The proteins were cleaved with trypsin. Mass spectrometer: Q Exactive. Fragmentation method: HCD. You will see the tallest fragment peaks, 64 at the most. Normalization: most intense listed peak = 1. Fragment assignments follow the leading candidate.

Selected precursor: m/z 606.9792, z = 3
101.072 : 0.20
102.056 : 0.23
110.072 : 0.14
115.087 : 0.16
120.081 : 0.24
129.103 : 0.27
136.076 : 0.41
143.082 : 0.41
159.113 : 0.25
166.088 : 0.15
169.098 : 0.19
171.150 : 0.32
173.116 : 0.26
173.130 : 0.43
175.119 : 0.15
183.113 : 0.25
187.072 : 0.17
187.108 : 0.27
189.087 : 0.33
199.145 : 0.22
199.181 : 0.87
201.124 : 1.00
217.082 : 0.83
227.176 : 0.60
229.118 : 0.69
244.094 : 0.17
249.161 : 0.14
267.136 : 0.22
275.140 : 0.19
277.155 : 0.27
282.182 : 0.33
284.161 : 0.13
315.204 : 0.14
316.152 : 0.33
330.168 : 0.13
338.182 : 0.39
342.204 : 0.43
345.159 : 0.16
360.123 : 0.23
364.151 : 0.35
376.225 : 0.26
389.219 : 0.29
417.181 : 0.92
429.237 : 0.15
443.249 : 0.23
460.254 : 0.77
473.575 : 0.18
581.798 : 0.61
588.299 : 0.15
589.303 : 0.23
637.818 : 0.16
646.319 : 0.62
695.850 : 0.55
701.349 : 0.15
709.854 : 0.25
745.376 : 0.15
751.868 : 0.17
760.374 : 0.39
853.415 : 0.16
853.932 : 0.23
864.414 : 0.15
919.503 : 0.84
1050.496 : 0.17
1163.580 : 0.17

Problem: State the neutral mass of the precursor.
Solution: Evaluating 3 × (m/z − 1.00728) gives 1817.916 Da.

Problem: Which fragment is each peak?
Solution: 175.119 [y1+]; 338.182 [y2+]; 919.503 [y8+]; 460.254 [y8++]; 581.798 [y11++]; 646.319 [y12++]; 695.850 [y13++]; 760.374 [y14++]; 853.415 [y16++]; 201.124 [b2+]; 429.237 [b4+]; 275.140 [y4-NH3++]; 751.868 [y14-NH3++]; 183.113 [b2-H2O+]; 282.182 [b3-H2O+]; 173.130 [a2+]; 244.094 [EGG internal]; 316.152 [SVE internal]; 102.056 [imm E]; 136.076 [imm Y]

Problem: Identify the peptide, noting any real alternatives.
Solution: ISVEVEGGEPGAKVEYR - high

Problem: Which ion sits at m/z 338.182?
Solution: At m/z 338.182: y2+, corresponding to the last 2 residues (YR), charge 1+.